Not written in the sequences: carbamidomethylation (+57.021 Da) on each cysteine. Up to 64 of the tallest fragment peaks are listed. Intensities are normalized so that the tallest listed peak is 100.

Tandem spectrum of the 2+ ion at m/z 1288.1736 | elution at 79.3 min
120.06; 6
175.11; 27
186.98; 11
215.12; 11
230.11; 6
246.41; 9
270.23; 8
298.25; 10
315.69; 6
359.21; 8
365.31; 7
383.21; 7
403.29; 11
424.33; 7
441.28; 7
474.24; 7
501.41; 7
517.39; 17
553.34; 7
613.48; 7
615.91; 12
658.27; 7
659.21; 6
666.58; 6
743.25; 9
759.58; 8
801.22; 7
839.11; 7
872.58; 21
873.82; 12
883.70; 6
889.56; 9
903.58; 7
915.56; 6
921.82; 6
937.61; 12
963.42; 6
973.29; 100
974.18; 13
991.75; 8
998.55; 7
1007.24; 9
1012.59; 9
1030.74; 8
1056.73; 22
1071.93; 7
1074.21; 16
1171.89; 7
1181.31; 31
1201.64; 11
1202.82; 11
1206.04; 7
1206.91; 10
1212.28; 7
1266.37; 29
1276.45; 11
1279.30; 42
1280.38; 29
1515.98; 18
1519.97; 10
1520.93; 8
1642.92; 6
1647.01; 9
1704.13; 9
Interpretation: TLTISDAGIGMSKEDLAQNLGTIAR
Estimated confidence: secure, 99%
Next best: none
Chemical formula: C108H187N31O39S | Matched intensity: 51% | Observed mass: 2574.333 Da | Residues the ladder does not order: T1-L2, T3-I4, I9-G10, S12-E14, L16-L20, G21-T22
Matched peaks:
  175.11 y1+
  215.12 b2+
  246.41 y2+
  298.25 b3-H2O+
  359.21 y3+
  517.39 y5+
  759.58 b8+
  872.58 b9+ or y8+
  937.61 y18++
  973.29 y19++
  1030.74 y20++
  1056.73 y10+
  1074.21 y21++
  1171.89 y11+
  1181.31 y23++
  1279.30 precursor-H2O++
  1515.98 y14+
  1519.97 b15+
  1520.93 b15+ 13C
  1647.01 y15+
  1704.13 y16+ or b17+

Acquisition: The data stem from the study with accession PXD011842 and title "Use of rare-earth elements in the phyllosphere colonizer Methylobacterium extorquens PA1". The sample under study is from Methylorubrum extorquens PA1. The sample: strain: PA1; material: bacterial cells. Enzyme: trypsin. Fragmentation: HCD; instrument: Orbitrap Fusion. Fragment m/z values are accurate only to about 0.5.